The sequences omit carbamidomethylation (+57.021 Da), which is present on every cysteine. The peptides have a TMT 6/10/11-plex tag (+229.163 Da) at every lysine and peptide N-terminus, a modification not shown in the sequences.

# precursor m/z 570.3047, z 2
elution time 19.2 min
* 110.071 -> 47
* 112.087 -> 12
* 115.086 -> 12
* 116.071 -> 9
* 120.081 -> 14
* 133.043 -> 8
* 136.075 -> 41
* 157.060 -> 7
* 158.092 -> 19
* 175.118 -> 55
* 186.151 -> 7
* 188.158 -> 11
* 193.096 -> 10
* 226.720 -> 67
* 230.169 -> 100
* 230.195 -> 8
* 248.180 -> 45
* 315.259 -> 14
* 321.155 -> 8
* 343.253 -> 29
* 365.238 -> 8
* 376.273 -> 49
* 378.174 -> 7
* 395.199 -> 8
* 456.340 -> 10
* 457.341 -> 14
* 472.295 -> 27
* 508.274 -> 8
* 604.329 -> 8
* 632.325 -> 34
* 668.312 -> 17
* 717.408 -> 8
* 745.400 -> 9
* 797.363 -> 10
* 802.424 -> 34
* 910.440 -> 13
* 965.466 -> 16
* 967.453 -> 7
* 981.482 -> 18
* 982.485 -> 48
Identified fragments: 175.118 = y1 +R | 395.199 = y3 +GY | 508.274 = y4 +L | 668.312 = y5 +C | 797.363 = y6 +E | 343.253 = b1 +L | 472.295 = b2 +E | 632.325 = b3 +C | 745.400 = b4 +L | 802.424 = b5 +G | 965.466 = b6 +Y | 158.092 = y1-NH3 | 321.155 = y2-NH3 | 378.174 = y3-NH3 | 315.259 = a1 | 604.329 = a3 | 717.408 = a4 | 112.087 = imm R-NH3 | 133.043 = imm C(cam) | 136.075 = imm Y | 230.169 = cleaved tag
Sequence: LECLGYR
ID confidence: confident
Modified residues: only the fixed ones
Chemical formula: C47[13C]4H83N12[15N]O14S
Precursor error: -5.2 ppm
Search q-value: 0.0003

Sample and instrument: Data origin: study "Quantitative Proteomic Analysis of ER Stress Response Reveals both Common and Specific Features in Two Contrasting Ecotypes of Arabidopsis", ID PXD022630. Biological source: Arabidopsis thaliana. Conditions of this sample: material: whole seedlings. The protease here was trypsin. These are HCD spectra acquired on Q Exactive.